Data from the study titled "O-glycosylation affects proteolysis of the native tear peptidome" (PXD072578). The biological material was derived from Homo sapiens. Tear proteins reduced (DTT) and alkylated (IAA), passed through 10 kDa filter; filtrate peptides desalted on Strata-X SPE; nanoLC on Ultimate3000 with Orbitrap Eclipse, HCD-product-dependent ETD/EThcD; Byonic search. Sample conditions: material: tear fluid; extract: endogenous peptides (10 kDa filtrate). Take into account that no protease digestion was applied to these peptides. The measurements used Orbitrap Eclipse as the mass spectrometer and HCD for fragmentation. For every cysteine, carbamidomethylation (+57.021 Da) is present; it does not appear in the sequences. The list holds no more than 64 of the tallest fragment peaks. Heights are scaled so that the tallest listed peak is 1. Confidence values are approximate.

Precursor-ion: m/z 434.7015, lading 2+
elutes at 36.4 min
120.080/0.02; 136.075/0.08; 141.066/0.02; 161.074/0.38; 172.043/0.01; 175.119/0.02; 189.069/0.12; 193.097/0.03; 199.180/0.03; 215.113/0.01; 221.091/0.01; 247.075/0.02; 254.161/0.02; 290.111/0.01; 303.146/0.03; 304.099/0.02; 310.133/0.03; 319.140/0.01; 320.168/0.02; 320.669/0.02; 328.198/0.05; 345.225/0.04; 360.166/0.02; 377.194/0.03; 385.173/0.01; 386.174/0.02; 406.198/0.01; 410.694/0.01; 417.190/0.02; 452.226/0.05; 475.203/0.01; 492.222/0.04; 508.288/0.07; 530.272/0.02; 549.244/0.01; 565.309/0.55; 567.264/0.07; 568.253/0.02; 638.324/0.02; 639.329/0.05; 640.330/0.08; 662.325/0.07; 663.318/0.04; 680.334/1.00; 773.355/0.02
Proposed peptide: GMDGYRGI
Confidence in the match: high, 99%
Modified residues: none
Theoretical neutral mass: 867.3909 Da
Bond coverage: 5 of 7
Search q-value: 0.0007
Source protein: Lysozyme C (LYZ, P61626)
Organism: Homo sapiens
Neutral mass: 867.388 Da
Stretches of unproven order: R6-I8
Peak labels: 136.08 -> Imm-Y, 161.07 -> a2, 189.07 -> b2, 193.10 -> GY-CO internal, 221.09 -> GY internal, 247.08 -> MD internal, 304.10 -> b3, 328.20 -> y3-NH3, 345.23 -> y3, 377.19 -> GYR internal, 406.20 -> y7++, 492.22 -> DGYR internal, 508.29 -> y4, 565.31 -> y5, 662.33 -> y6-H2O, 663.32 -> y6-NH3, 680.33 -> y6